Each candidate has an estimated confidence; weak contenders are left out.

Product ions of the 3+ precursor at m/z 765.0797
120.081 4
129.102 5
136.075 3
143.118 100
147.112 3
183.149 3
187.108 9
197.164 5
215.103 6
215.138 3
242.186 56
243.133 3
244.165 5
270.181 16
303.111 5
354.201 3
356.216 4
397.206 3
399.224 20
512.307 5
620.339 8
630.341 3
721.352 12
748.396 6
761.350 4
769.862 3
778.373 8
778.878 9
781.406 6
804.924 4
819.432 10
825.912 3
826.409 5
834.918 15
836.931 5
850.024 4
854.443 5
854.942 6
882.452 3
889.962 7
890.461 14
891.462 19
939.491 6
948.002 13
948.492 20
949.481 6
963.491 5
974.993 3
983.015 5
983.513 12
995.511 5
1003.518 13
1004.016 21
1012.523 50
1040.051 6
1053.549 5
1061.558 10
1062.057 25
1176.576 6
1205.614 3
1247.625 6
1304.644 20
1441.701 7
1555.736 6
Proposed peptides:
#1 (+57.02)-IVEILLNHGADIEAQSERTK 80%
Peaks accounted for:
  143.118 a_1+
  242.186 a_2+
  1012.523 y_18++
  1062.057 y_19++
  1004.016 y_18-NH3++
  399.224 b_3+
  1304.644 y_12+
  891.462 y_16++
  270.181 b_2+
  834.918 y_15++
  948.002 y_17++
  1003.518 y_18-H2O++
  721.352 y_13++
  1061.558 y_9+
  819.432 y_7+
  778.878 y_14++ iso1
  778.373 y_14++
  620.339 y_5+
  1441.701 y_13+
  939.491 y_17-NH3++
  1247.625 y_11+
  1555.736 y_14+
  748.396 y_6+
  1176.576 y_10+
  1053.549 y_19-NH3++
  826.409 y_15-NH3++
  129.102 y_1-H2O+
  512.307 b_4+
  356.216 int EIL
  147.112 y_1+
  243.133 int EI
  215.138 int EI-CO
  825.912 y_15-H2O++
  769.862 y_14-NH3++
  882.452 y_16-H2O++

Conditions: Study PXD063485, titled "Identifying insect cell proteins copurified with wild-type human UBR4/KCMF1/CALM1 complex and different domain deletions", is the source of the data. This one is from Trichoplusia ni. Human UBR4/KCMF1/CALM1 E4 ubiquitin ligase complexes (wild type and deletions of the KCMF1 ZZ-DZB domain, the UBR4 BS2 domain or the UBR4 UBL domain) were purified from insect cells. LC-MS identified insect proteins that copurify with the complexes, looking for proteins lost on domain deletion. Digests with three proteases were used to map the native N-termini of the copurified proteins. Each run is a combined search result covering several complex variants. Experimental condition: strain: High Five cells; material: purified recombinant human UBR4/KCMF1/CALM1 complex with copurified insect proteins; extract: HisTrap affinity and size-exclusion purification. The protease here was trypsin. Recorded with HCD fragmentation (instrument: Orbitrap Exploris 480).